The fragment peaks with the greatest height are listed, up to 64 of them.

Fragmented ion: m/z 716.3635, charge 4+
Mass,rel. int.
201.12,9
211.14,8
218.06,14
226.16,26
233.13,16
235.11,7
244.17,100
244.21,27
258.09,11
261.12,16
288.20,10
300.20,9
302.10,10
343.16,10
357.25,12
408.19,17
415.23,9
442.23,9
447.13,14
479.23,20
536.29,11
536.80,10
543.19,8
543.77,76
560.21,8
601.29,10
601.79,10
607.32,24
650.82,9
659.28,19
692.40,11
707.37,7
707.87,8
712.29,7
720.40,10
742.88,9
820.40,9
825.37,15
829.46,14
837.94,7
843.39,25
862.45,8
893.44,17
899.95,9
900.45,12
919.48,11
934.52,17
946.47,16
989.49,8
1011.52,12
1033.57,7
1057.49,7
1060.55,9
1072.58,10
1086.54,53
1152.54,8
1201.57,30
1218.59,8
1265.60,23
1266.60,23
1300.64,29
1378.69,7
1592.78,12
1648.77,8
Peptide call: ALGC(+57.02)NDLVKPYFAIVDPC(+57.02)HSFTLPK [0.99]
Modified residues: carbamidomethylation on C4 and carbamidomethylation on C18
Calculated monoisotopic mass: 2861.4244 Da
Mass error: +0.2 ppm
Share of listed intensity explained: 60%
Bonds covered: 12 of 24
From protein: Alcohol dehydrogenase, putative (EHI_125950, C4LVY0)
Position in protein: 164-188
Order taken from the database: A1-L2, G3-K9, P10-F12, S20-T22, P24-K25
Assigned peaks: 211.14 (int. LP), 218.06 (int. GC(+57.02)), 226.16 (y2-H2O), 233.13 (int. PY-CO), 235.11 (int. SF), 244.17 (y2), 258.09 (int. PC(+57.02)), 261.12 (int. PY), 343.16 (int. NDL), 357.25 (y3), 408.19 (int. PYF), 415.23 (y7²⁺), 442.23 (int. NDLV), 447.13 (int. GC(+57.02)ND), 479.23 (int. PYFA), 536.29 (int. KPYF), 543.77 (y9²⁺), 601.29 (y10²⁺), 601.79 (y10²⁺+i), 650.82 (y11²⁺), 692.40 (y6), 707.37 (y12²⁺), 742.88 (y13²⁺), 829.46 (y7), 893.44 (y23³⁺), 946.47 (y16²⁺), 989.49 (y8), 1086.54 (y9), 1201.57 (y10), 1300.64 (y11), 1378.69 (b12)

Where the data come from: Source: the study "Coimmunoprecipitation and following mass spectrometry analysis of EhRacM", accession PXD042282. This sample is of Entamoeba histolytica HM-1:IMSS origin. Recorded for this sample: strain: HM-1:IMSS; material: trophozoites; genotype: HA-EhRacM overexpression; treatment: DSP crosslinking; medium: BIS medium; extract: anti-HA co-immunoprecipitation eluate. Cleavage enzyme: trypsin. Source instrument: Orbitrap Fusion Lumos.